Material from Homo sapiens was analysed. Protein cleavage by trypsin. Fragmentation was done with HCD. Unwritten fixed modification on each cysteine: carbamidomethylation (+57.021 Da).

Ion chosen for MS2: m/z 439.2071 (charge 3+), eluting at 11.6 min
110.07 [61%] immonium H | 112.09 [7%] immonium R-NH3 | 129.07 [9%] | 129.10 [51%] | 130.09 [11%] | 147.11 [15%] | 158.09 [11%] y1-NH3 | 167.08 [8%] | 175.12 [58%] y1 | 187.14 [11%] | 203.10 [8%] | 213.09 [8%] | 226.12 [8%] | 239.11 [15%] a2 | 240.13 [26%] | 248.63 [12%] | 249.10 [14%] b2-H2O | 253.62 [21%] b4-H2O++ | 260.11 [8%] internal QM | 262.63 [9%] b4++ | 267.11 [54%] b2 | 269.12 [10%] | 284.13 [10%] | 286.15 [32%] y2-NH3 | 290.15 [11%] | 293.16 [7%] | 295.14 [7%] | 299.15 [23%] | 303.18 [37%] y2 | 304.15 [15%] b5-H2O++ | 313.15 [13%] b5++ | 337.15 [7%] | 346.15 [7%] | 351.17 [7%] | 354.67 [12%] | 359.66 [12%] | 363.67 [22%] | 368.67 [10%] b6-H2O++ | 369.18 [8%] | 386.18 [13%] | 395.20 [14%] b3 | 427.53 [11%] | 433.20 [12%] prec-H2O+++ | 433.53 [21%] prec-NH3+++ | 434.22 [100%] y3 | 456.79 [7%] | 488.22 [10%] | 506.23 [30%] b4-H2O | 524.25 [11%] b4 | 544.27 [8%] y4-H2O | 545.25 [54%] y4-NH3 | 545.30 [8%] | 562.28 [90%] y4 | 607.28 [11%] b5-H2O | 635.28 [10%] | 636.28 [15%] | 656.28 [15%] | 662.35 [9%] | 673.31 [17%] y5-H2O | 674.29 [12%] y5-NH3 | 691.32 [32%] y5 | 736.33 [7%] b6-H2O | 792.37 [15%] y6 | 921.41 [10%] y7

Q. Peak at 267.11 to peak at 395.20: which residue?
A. With a residue mass of 128.09, lysine (K) matches the gap of 128.09.

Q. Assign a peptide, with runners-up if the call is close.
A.
* HEKETEQMQR (near certain)